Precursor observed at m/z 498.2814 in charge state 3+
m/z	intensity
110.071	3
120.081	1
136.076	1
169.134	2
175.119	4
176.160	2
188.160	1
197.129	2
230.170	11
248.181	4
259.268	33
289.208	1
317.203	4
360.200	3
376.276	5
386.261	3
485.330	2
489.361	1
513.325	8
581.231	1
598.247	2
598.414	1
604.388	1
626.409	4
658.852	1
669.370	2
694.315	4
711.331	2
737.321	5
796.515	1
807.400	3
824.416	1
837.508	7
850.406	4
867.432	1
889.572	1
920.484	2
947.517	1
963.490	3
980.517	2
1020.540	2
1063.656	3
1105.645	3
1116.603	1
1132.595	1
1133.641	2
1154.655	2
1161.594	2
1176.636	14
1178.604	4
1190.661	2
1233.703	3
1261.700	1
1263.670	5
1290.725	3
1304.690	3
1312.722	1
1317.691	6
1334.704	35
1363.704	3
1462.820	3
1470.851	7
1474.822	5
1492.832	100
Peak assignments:
175.12  y1
360.20  y4
867.43  y9
980.52  y10
1176.64  y12
317.20  b1
513.33  b3
626.41  b4
796.52  b6
1133.64  b9
1190.66  b10
1261.70  b11
581.23  y6-NH3
737.32  y8-NH3
850.41  y9-NH3
963.49  y10-NH3
289.21  a1
386.26  a2
485.33  a3
598.41  a4
1105.65  a9
1233.70  a11
1492.83  precursor
230.17  whole tag
Candidates, best first:
- (+229.16)-SPVILGVSEGAGR with a sodium ion in place of a proton (+21.982 Da); the site is not settled (90%)
Neutral mass: 1491.822 Da

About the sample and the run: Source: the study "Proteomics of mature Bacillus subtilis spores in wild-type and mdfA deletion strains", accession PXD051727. The sample under study is from Bacillus subtilis PY79. Peptides were produced with trypsin as the protease. The measurements were made on Orbitrap Fusion.